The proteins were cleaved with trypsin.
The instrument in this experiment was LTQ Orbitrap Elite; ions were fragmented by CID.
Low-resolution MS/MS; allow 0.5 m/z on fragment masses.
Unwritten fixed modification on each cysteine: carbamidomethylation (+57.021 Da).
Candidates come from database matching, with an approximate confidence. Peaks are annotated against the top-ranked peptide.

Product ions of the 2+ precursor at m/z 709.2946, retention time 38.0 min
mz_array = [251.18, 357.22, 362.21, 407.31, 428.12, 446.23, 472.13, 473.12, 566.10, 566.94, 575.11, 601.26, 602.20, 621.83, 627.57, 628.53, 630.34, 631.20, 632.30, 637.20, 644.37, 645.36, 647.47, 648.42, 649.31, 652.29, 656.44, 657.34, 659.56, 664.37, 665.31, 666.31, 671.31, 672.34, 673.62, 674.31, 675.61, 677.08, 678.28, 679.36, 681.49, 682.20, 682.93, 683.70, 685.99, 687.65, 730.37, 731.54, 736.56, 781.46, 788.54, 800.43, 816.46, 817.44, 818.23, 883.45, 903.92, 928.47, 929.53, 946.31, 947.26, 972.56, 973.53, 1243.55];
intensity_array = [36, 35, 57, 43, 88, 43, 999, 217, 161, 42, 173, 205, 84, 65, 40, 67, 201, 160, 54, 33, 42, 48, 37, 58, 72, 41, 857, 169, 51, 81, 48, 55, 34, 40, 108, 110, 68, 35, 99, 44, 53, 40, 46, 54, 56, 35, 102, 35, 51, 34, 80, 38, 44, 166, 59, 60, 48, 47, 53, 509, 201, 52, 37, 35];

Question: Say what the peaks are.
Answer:
* 428.12 = b4-H2O
* 446.23 = b4
* 472.13 = y4
* 473.12 = y4+i
* 566.10 = y10^2
* 601.26 = y5
* 602.20 = y5+i
* 630.34 = y11^2
* 671.31 = b6-NH3
* 730.37 = y6
* 731.54 = y6+i
* 817.44 = b7
* 946.31 = b8
* 947.26 = b8+i
* 972.56 = y8
* 973.53 = y8+i
* 1243.55 = b11

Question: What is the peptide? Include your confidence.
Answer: [+43.0058]-DESANQEEPEAR (85%)